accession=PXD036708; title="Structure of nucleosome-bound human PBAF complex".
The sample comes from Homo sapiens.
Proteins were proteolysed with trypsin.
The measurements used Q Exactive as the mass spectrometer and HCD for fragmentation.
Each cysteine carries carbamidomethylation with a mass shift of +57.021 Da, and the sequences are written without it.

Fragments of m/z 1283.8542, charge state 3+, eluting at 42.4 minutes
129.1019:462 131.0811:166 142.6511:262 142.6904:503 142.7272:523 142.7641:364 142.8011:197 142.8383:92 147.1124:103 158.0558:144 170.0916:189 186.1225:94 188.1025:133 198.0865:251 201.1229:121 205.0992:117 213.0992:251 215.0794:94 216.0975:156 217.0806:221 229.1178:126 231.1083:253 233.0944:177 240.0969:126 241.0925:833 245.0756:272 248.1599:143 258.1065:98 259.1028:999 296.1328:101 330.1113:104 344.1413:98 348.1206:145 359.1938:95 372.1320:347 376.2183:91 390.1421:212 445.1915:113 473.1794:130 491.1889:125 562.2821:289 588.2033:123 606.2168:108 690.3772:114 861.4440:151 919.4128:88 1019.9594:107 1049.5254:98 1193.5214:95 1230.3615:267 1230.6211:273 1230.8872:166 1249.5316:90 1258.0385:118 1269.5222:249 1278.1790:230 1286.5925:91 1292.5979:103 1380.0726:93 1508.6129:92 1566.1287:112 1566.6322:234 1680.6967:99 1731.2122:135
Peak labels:
147.1124: y1 +K
248.1599: y2 +T
376.2183: y3 +Q
562.2821: y5 +GE
690.3772: y6 +K
861.4440: y8 +GN
1049.5254: y10 +ST
1292.5979: y12 +EN
1019.9594: y19++
1193.5214: y22++ +SME
1258.0385: y23++ +E
1380.0726: y25++ +ED
1508.6129: y27++ +EQ
1566.1287: y28++ +D
158.0558: b2 +(+43.01)-GG
259.1028: b3 +T
390.1421: b4 +M
491.1889: b5 +T
606.2168: b6 +D
129.1019: y1-H2O
359.1938: y3-NH3
1249.5316: y23-NH3++
241.0925: b3-H2O
372.1320: b4-H2O
473.1794: b5-H2O
588.2033: b6-H2O
231.1083: a3
1278.1790: precursor-NH3+++
186.1225: GK internal
201.1229: DL-CO internal
205.0992: TM-CO internal
217.0806: TD internal
229.1178: DL internal
233.0944: TM internal
240.0969: EQ-H2O internal
245.0756: DE internal
258.1065: EQ internal
330.1113: MTD-H2O internal
348.1206: MTD internal
445.1915: TDLD internal
1566.6322: y28++ 13C
Candidates, best first:
1) (+43.01)-GGTMTDLDEQEDESMETTGKDEDENSTGNKGEQTK | fairly high
Formula: C148H237N43O73S2 | Calculated monoisotopic mass: 3848.5596 Da | Mass error: -4.9 ppm | Intensity explained: 62% | Bonds covered: 19 of 34 | Protein: SWI/SNF complex subunit SMARCC2 (SMARCC2, Q8TAQ2) | Location: 374-408 | Precursor neutral mass: 3848.541 Da